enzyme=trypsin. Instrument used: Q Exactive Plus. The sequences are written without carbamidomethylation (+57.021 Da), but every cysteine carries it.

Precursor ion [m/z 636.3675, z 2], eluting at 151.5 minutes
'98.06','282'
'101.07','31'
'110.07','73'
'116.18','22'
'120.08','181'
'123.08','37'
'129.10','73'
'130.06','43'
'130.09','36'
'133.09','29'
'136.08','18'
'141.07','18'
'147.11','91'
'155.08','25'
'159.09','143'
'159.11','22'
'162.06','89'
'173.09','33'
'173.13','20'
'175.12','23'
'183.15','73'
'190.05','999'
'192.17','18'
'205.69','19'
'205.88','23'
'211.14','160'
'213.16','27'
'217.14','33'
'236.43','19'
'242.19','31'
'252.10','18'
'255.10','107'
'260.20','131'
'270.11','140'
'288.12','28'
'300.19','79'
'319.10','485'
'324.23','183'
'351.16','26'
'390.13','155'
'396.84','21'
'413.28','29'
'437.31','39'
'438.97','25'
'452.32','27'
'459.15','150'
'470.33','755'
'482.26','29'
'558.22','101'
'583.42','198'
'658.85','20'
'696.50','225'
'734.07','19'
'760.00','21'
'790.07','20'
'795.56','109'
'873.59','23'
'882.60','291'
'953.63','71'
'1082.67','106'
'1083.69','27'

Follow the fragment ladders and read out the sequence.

Precursor at m/z 636.3675 and 2+, hence neutral mass 1270.720 Da.

y ladder, read from the C-terminal end, beginning with water plus a proton (19.018):
y1 147.11: +128.09 = K
y2 260.20: +113.09 = L/I
y4 470.33: +210.13 = a gap, perhaps L/I + P
y5 583.42: +113.09 = L/I
y6 696.50: +113.08 = L/I
y7 795.56: +99.06 = V
y8 882.60: +87.04 = S
y9 953.63: +71.03 = A
y10 1082.67: +129.04 = E
The whole peptide (MH+) lies 189.06 above the last y ion, matching M(+15.99) with the terminal +42.01

In the b series, reading runs from the N-terminus and begins at a proton (1.007):
b1 190.05: +189.04 = M(+15.99) with the terminal +42.01
b2 319.10: +129.05 = E
b3 390.13: +71.03 = A

Partial sequence: (+42.01)-M(+15.99)EASVLL[210.13 Da]LK. Leu and Ile weigh the same, so both are written L.

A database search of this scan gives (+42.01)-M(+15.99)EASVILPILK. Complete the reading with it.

PI accounts for the 210.13 gap (calc. 210.137).
Whole peptide: calculated 1270.721 Da, measured 1270.720.

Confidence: confident, 99%
Ion assignments:
* 129.10 = y1-H2O
* 130.09 = y1-NH3
* 147.11 = y1
* 162.06 = a1
* 183.15 = int LP-CO
* 190.05 = b1
* 211.14 = int LP
* 213.16 = int VI
* 242.19 = y2-H2O
* 255.10 = b2-CH4SO
* 260.20 = y2
* 270.11 = int EAS-H2O
* 288.12 = int EAS
* 300.19 = int SVI
* 319.10 = b2
* 324.23 = int ILP
* 390.13 = b3
* 413.28 = int SVIL
* 437.31 = int ILPI
* 452.32 = y4-H2O
* 459.15 = b4-H2O
* 470.33 = y4
* 558.22 = b5-H2O
* 583.42 = y5
* 696.50 = y6
* 795.56 = y7
* 882.60 = y8
* 953.63 = y9
* 1082.67 = y10